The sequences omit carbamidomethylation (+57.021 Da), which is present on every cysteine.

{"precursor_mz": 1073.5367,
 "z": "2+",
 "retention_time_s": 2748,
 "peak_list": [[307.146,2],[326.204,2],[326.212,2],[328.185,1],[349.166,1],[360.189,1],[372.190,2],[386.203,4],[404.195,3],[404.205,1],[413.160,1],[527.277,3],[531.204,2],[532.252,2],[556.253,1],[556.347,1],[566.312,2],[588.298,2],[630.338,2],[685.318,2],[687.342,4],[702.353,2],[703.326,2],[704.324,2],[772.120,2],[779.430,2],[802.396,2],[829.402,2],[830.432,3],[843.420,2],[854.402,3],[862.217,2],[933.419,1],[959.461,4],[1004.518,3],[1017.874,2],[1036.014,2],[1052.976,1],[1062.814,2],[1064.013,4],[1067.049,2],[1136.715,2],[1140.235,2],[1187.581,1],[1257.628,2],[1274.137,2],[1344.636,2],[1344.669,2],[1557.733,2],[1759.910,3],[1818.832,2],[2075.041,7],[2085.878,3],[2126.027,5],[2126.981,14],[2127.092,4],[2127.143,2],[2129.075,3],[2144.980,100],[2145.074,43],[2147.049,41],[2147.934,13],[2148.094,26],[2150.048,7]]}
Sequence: NVSSSLDVSNAIEQGLQPCK (prob. 90%)
Chemical formula: C88H148N26O34S
Calculated monoisotopic mass: 2145.0372 Da
Mass error: +10.1 ppm
Matched intensity: 7%
Observed mass: 2145.059 Da
Stretches of unproven order: N1-L6, N10-I12, G15-L16, C19-K20
Matched peaks: y2 = 307.146, y3 = 404.195, y4 = 532.252, b6 = 588.298, b7-18 = 685.318, y6 = 702.353, b7 = 703.326, b8 = 802.396, y7 = 830.432, y8 = 959.461, b12 = 1187.581, y11 = 1257.628, y12 = 1344.669

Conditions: Biological source: Chryseobacterium nematophagum. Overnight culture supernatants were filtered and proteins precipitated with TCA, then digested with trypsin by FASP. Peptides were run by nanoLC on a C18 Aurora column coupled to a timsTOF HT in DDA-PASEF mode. The sample: material: culture supernatant (secreted proteins); time: overnight culture; extract: TCA precipitation. Protein cleavage by trypsin. Mass spectrometer used: timsTOF HT.